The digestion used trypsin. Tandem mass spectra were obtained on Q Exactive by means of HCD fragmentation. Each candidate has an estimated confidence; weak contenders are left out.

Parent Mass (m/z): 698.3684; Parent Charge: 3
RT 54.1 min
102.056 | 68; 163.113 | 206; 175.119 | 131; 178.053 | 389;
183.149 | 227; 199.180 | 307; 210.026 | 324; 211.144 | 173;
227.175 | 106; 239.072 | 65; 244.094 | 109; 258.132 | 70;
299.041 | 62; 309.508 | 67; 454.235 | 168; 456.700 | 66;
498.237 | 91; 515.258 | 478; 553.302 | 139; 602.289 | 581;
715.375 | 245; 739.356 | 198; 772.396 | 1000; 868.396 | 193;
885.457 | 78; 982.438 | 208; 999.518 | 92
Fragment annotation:
y1	175.119
y4	515.258
y4^2+	258.132
y5	602.289
y6	715.375
y7	772.396
y9	999.518
b2	227.175
a2	199.180
int IP-CO	183.149
int IP	211.144
int EN	244.094
int PIAGDV	553.302
E immonium	102.056
Sequence: LIPIAGDVGEENLGLSPQDR
Est. probability: 0.90
Molecular formula: C90H149N25O32
Precursor mass error: +1.6 ppm
Backbone bonds with an ion: 7 of 19
Observed mass: 2092.083 Da